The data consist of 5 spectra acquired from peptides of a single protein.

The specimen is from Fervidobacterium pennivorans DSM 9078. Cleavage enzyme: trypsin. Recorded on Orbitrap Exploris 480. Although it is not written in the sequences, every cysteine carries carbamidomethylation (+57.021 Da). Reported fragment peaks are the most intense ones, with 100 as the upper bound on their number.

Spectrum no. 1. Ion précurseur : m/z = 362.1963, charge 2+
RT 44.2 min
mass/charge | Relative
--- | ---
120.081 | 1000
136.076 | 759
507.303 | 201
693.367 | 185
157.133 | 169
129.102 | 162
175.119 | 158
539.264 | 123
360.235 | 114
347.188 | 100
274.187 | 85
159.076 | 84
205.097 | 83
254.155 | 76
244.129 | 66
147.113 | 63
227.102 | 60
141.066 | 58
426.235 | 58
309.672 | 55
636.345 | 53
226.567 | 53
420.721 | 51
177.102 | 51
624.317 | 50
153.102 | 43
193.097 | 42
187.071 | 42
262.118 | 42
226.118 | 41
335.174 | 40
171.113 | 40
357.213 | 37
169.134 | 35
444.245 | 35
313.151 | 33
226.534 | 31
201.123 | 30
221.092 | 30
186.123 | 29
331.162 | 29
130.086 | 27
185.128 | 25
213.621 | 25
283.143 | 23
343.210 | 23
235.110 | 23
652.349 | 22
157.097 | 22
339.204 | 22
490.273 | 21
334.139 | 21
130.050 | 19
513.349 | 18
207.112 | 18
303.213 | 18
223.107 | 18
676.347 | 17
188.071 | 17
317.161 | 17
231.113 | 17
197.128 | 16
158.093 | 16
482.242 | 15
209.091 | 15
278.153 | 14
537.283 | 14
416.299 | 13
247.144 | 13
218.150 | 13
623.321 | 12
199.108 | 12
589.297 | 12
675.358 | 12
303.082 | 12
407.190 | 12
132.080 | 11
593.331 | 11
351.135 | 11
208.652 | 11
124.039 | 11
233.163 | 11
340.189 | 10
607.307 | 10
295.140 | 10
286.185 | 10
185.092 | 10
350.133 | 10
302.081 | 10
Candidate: ALGFGMK
Reliability: 99%
Peak assignments: 120.08 -> immonium F; 157.13 -> a2; 129.10 -> y1-H2O; 539.26 -> y5; 147.11 -> y1; 262.12 -> int GFG; 335.17 -> y3; 130.09 -> y1-NH3; 185.13 -> b2; 652.35 -> y6; 482.24 -> y4; 278.15 -> y2

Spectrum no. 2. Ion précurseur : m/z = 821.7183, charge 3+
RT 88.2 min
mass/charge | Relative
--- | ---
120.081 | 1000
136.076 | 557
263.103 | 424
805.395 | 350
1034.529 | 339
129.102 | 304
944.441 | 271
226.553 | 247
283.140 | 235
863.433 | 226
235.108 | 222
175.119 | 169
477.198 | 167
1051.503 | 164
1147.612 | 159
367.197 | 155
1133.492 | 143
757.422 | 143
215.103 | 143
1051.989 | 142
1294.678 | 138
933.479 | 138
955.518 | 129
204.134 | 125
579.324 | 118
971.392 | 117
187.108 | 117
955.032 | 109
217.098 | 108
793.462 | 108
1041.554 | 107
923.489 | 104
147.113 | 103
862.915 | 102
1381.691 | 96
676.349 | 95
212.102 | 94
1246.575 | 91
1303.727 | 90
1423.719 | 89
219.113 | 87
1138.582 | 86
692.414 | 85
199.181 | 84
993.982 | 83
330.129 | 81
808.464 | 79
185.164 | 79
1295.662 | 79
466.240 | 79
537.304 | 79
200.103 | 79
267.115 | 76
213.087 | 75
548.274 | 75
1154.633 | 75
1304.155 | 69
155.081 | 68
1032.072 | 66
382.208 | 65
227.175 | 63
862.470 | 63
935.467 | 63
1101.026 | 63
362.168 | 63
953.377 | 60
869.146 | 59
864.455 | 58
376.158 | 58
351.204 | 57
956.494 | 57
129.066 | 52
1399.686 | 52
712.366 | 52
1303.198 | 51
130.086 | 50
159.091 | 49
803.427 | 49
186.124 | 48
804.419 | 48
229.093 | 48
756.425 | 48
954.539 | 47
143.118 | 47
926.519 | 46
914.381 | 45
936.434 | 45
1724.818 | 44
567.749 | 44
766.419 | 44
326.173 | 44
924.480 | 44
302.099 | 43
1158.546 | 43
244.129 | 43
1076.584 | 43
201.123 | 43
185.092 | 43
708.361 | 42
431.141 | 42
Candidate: FDVDVYDGEEFLTKEQMLER
Reliability: 99%
Peak assignments: 120.08 -> immonium F; 136.08 -> immonium Y; 263.10 -> b2; 805.40 -> y6; 1034.53 -> y8; 944.44 -> y15²⁺; 235.11 -> a2; 175.12 -> y1; 477.20 -> b4; 1051.50 -> y17²⁺; 1147.61 -> y9; 215.10 -> int DV; 1294.68 -> y10; 933.48 -> y7; 187.11 -> int DV-CO; 862.92 -> y14²⁺; 676.35 -> y5; 1423.72 -> y11; 993.98 -> y16²⁺; 330.13 -> int DVD; 1101.03 -> y18²⁺; 362.17 -> b3; 712.37 -> y11²⁺; 1724.82 -> y14; 302.10 -> int DGE; 1158.55 -> y19²⁺; 431.14 -> int DGEE

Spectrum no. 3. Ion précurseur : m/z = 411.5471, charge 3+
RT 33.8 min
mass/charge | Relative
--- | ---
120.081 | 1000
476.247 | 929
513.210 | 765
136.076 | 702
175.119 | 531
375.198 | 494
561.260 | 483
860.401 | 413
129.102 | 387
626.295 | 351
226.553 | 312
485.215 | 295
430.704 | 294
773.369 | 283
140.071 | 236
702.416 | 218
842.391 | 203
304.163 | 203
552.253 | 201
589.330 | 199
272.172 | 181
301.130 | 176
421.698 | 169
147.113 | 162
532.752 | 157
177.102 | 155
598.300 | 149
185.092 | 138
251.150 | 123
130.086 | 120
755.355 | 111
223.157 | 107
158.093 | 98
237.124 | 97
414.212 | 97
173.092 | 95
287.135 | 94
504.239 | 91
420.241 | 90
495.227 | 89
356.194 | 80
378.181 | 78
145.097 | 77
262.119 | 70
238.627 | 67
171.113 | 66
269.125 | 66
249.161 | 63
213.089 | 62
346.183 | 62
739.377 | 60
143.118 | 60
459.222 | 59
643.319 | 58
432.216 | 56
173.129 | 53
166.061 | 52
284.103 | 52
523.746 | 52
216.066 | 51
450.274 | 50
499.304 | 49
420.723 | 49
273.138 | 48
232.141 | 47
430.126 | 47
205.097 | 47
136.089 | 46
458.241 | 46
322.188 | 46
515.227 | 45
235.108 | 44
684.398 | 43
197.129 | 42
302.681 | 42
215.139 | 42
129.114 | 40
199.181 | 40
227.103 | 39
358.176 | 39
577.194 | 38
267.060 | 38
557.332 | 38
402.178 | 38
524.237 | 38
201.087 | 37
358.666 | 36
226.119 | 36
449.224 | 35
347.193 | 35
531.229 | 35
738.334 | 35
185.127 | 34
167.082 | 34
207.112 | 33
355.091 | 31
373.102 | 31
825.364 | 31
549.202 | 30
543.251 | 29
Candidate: ETYHLITAER
Reliability: 99%
Peak assignments: 476.25 -> y4; 513.21 -> b4-H2O; 136.08 -> immonium Y; 175.12 -> y1; 375.20 -> y3; 626.30 -> b5-H2O; 702.42 -> y6; 304.16 -> y2; 589.33 -> y5; 158.09 -> y1-NH3; 414.21 -> int YHL; 287.14 -> y2-NH3; 420.24 -> y7²⁺; 238.63 -> y4²⁺; 213.09 -> b2-H2O; 739.38 -> b6-H2O; 459.22 -> y4-NH3; 458.24 -> y4-H2O; 684.40 -> y6-H2O; 129.11 -> immonium R; 358.18 -> y3-NH3; 402.18 -> int TYH

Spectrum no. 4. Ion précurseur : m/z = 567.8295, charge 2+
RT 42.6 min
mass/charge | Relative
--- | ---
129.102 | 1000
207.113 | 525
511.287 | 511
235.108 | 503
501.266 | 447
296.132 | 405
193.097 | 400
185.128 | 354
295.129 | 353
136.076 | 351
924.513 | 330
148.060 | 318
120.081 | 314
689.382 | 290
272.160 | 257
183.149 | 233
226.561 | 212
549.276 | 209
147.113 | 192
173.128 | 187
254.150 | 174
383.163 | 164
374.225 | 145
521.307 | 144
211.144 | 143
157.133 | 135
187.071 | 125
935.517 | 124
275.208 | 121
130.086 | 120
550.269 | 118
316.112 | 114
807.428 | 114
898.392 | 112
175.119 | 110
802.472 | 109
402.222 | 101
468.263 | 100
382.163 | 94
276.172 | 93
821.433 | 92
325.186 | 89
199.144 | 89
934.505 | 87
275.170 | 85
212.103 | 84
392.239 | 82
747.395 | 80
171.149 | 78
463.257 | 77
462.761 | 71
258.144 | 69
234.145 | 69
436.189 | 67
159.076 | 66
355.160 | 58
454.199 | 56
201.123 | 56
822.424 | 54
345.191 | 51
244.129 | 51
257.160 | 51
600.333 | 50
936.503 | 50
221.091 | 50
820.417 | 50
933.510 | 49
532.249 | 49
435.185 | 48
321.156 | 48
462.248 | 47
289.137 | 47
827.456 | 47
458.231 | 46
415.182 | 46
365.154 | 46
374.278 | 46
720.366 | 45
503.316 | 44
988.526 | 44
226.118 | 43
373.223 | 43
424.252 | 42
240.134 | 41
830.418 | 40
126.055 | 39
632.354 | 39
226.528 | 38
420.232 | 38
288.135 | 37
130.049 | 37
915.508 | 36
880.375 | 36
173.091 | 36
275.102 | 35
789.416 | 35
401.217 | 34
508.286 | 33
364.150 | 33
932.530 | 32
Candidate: IPPNLVPEQK
Reliability: 99%
Peak assignments: 129.10 -> y1-H2O; 511.29 -> y9²⁺; 501.27 -> y4; 924.51 -> y8; 183.15 -> a2; 147.11 -> y1; 211.14 -> b2; 130.09 -> y1-NH3; 275.17 -> y2; 462.76 -> y8²⁺; 258.14 -> y2-NH3; 257.16 -> y2-H2O; 600.33 -> y5; 827.46 -> y7

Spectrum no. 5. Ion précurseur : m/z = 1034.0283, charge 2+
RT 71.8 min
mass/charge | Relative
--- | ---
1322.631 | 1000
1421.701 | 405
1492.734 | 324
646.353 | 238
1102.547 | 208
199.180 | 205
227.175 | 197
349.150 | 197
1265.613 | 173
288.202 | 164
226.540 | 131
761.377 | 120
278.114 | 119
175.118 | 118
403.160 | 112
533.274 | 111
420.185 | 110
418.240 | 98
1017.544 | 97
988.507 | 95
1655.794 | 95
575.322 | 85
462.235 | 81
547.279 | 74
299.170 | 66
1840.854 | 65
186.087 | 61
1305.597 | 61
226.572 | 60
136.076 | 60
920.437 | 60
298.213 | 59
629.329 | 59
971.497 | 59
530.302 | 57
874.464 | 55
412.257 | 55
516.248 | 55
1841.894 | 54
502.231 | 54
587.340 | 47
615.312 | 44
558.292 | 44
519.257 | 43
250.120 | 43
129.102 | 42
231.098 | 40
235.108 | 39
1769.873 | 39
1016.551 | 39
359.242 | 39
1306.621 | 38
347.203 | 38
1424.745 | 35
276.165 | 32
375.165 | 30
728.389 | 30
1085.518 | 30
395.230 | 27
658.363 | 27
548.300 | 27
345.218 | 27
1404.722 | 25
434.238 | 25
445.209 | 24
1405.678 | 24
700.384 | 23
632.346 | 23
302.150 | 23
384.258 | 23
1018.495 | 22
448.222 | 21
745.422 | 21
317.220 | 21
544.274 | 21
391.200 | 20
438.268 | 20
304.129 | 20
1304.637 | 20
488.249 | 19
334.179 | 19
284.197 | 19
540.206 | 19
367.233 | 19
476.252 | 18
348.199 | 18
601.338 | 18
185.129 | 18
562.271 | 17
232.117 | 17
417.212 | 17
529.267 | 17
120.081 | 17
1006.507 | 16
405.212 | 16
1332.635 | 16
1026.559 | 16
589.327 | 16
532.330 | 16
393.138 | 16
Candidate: IIANYAVGYNNIDVEAATR
Reliability: 99%
Peak assignments: 1322.63 -> y12; 1421.70 -> b13; 1492.73 -> y14; 646.35 -> b6; 1102.55 -> y10; 199.18 -> a2; 227.18 -> b2; 349.15 -> int ANY; 1265.61 -> y11; 761.38 -> y7; 278.11 -> int NY; 175.12 -> y1; 420.19 -> int ANYA; 418.24 -> y4; 988.51 -> y9; 1655.79 -> y15; 575.32 -> b5; 462.24 -> int IANY; 547.28 -> y5; 299.17 -> int IAN; 1840.85 -> y17; 186.09 -> int AN; 1305.60 -> y12-NH3; 136.08 -> immonium Y; 298.21 -> b3; 629.33 -> b6-NH3; 874.46 -> y8; 412.26 -> b4; 558.29 -> b5-NH3; 250.12 -> int NY-CO; 235.11 -> int YA; 347.20 -> y3; 276.17 -> y2; 728.39 -> b7-NH3; 1085.52 -> y10-NH3; 395.23 -> b4-NH3; 384.26 -> a4; 745.42 -> b7; 391.20 -> int YAVG; 1304.64 -> y12-H2O; 185.13 -> int IA; 529.27 -> y5-H2O

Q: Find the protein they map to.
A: Lactate dehydrogenase-like oxidoreductase (Ferpe_0663, H9UB98).

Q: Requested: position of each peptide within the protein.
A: FDVDVYDGEEFLTKEQMLER (26-45), IIANYAVGYNNIDVEAATR (73-91), ALGFGMK (168-174), ETYHLITAER (217-226), IPPNLVPEQK (316-325).

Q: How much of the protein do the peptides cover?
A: Out of 331 residues, 66; that is 20%.